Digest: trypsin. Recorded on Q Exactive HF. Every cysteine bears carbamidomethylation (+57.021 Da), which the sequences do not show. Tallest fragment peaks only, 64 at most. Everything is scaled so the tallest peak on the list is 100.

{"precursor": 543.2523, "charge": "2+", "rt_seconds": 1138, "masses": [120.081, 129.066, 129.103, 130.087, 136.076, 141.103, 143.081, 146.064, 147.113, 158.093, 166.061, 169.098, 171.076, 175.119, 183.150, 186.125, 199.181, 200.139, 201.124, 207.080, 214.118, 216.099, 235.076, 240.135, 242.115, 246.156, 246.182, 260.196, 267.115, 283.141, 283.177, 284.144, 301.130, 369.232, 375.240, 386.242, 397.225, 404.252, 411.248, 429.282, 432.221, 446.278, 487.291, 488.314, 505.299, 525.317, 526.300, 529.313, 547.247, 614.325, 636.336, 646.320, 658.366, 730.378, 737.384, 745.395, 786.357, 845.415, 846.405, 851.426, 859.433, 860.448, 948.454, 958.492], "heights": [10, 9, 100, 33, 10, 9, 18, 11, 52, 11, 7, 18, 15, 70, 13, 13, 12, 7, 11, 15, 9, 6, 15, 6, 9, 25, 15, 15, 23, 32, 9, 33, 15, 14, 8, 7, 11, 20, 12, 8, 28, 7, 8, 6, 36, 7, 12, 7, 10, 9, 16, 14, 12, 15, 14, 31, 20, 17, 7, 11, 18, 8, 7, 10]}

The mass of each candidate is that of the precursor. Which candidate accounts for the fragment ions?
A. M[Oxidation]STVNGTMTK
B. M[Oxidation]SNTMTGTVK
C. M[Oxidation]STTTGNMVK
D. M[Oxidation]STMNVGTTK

Answer: B, M[Oxidation]SNTMTGTVK. Matching the b and y ions to the spectrum gives 3 for A, 8 for B, 4 for C and 4 for D.

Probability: 99%
Assignments: 129.103 = y1-H2O; 130.087 = y1-NH3; 147.113 = y1; 171.076 = b2-CH4SO; 207.080 = a2; 235.076 = b2; 246.182 = y2; 386.242 = y4-H2O; 404.252 = y4; 487.291 = y5-H2O; 505.299 = y5; 636.336 = y6; 737.384 = y7; 851.426 = y8